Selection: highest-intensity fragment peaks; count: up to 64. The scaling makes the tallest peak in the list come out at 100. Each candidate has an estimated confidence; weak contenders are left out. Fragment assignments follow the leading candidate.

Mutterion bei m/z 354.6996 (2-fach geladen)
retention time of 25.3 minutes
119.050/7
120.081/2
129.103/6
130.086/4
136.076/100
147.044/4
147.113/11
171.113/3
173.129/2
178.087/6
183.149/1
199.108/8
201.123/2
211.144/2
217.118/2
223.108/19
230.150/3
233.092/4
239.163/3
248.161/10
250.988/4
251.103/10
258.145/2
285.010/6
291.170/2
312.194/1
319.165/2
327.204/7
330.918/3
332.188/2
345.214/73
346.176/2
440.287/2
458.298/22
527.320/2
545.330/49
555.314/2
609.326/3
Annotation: y1 = 147.113, y2 = 248.161, y3 = 345.214, y4 = 458.298, y5 = 545.330, b2 = 251.103, y1-H2O = 129.103, y1-NH3 = 130.086, y2-H2O = 230.150, y3-H2O = 327.204, y4-H2O = 440.287, y5-H2O = 527.320, b2-H2O = 233.092, b3-H2O = 346.176, a2 = 223.108, int(PT-CO) = 171.113, int(SL-CO) = 173.129, int(LP-CO) = 183.149, int(PT) = 199.108, int(SL) = 201.123, int(LP) = 211.144, int(LPT) = 312.194, Imm-Y = 136.076
Rank 1: YSLPTK (confidence 0.99)
PTMs: none | Explained intensity: 87% | Backbone bonds with an ion: 5 of 5 | Organism: Homo sapiens | Residues whose order the peaks leave open: none

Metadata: Material from Homo sapiens was analysed. The protein sample was treated with trypsin for digestion. Tandem mass spectra were obtained by HCD.